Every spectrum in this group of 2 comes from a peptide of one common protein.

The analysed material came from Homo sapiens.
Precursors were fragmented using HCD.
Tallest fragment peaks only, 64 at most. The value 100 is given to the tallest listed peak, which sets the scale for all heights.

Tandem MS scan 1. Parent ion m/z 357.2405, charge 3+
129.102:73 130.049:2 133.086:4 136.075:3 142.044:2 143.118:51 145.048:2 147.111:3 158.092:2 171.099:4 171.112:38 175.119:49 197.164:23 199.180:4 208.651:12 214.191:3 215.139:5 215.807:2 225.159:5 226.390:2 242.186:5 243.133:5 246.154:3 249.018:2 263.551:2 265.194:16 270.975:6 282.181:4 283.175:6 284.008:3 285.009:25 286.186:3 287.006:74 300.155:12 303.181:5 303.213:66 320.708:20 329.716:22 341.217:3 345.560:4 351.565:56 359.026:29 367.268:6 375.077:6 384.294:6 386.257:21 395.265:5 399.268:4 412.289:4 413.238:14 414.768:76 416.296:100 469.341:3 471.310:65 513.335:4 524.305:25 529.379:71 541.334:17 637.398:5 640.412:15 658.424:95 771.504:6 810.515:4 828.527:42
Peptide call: KIGIEIIKR
Match confidence: 0.99
Assignments:
129.102 73 ?
130.049 2 ?
133.086 4 ?
136.075 3 ?
142.044 2 ?
143.118 51 int(IG-CO)
145.048 2 ?
147.111 3 ?
158.092 2 y1-NH3
171.099 4 ?
171.112 38 int(IG)
175.119 49 y1
197.164 23 ?
199.180 4 ?
208.651 12 y3^2
214.191 3 a2
215.139 5 int(IE-CO)
215.807 2 ?
225.159 5 b2-NH3
226.390 2 ?
242.186 5 b2
243.133 5 int(IE)
246.154 3 ?
249.018 2 ?
263.551 2 ?
265.194 16 y4^2
270.975 6 ?
282.181 4 b3-NH3
283.175 6 ?
284.008 3 ?
285.009 25 ?
286.186 3 y2-NH3
287.006 74 ?
300.155 12 int(GIE)
303.181 5 ?
303.213 66 y2
320.708 20 y5-H2O^2
329.716 22 y5^2
341.217 3 ?
345.560 4 ?
351.565 56 p-NH3^3
359.026 29 ?
367.268 6 ?
375.077 6 ?
384.294 6 a4
386.257 21 y6^2
395.265 5 b4-NH3
399.268 4 y3-NH3
412.289 4 b4
413.238 14 int(IGIE)
414.768 76 y7^2
416.296 100 y3
469.341 3 ?
471.310 65 y8^2
513.335 4 a5
524.305 25 b5-NH3
529.379 71 y4
541.334 17 b5
637.398 5 ?
640.412 15 y5-H2O
658.424 95 y5
771.504 6 y6
810.515 4 y7-H2O
828.527 42 y7

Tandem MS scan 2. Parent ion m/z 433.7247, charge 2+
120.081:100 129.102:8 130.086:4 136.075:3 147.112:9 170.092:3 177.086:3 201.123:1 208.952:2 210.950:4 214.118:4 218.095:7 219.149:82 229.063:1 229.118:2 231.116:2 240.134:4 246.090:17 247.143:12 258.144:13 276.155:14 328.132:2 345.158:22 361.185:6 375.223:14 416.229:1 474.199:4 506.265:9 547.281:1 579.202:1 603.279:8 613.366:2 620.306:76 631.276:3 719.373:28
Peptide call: FVNMVEK
Match confidence: 0.99
Assignments:
120.081 100 imm F
129.102 8 y1-H2O
130.086 4 y1-NH3
136.075 3 ?
147.112 9 y1
170.092 3 ?
177.086 3 ?
201.123 1 int(VE-CO)
208.952 2 ?
210.950 4 ?
214.118 4 int(VN)
218.095 7 int(NM-CO)
219.149 82 a2
229.063 1 ?
229.118 2 int(VE)
231.116 2 int(MV)
240.134 4 ?
246.090 17 int(NM)
247.143 12 b2
258.144 13 y2-H2O
276.155 14 y2
328.132 2 ?
345.158 22 int(VNM)
361.185 6 b3
375.223 14 y3
416.229 1 ?
474.199 4 int(NMVE)
506.265 9 y4
547.281 1 ?
579.202 1 ?
603.279 8 y5-NH3
613.366 2 ?
620.306 76 y5
631.276 3 ?
719.373 28 y6

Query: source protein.
60 kDa heat shock protein, mitochondrial (HSPD1, P10809).

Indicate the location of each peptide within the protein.
KIGIEIIKR (462-470), FVNMVEK (510-516).

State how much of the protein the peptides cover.
16 of 573 residues; coverage 3%.